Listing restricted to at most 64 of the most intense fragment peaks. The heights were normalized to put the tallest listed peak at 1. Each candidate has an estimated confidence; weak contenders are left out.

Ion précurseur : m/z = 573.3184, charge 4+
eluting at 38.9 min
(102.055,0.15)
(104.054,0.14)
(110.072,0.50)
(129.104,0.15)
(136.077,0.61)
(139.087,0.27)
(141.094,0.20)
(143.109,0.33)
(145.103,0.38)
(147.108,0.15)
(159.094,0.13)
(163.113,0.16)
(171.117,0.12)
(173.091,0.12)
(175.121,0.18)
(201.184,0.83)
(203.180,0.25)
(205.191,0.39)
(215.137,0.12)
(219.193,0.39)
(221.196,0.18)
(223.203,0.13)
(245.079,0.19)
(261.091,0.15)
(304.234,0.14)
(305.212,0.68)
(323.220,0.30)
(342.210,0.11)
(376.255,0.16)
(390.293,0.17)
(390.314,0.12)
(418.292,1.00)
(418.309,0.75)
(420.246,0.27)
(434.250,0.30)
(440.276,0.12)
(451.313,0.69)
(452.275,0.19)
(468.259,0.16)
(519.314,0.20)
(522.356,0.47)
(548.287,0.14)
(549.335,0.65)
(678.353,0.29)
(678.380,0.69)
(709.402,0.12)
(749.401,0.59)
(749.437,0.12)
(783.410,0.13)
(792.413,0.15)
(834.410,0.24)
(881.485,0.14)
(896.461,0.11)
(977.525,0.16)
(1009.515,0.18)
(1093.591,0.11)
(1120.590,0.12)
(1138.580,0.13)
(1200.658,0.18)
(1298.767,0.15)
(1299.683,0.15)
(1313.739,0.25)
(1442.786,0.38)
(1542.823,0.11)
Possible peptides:
- [iTRAQ8plex]-IMEAVELYREETAK[iTRAQ8plex] - high
Elemental formula: C87[13C]14H168N24[15N]2O31S; Calculated mass: 2289.2500 Da; Matched intensity: 36%; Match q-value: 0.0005; From protein: Small-subunit processome Utp12 domain-containing protein (WDR3, A0ABI7Z648); Measured neutral mass: 2289.244 Da; Stretches of unproven order: A4-V5, Y8-R9, E10-T12
Assigned peaks: 451.313 (y1) | 522.356 (y2) | 881.485 (y5) | 1200.658 (y7) | 1313.739 (y8) | 1442.786 (y9) | 418.292 (b1) | 549.335 (b2) | 678.380 (b3) | 977.525 (b6) | 102.055 (Imm-E) | 104.054 (Imm-M) | 136.077 (Imm-Y) | 305.212 (intact tag)

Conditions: Species of origin: Felis catus. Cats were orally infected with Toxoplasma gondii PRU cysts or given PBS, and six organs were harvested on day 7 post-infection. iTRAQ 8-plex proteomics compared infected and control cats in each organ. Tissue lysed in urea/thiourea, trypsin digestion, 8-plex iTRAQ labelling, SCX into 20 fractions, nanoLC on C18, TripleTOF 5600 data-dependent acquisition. The sample: time: 7 days post-infection. The protease here was trypsin. Data acquired on TripleTOF 5600.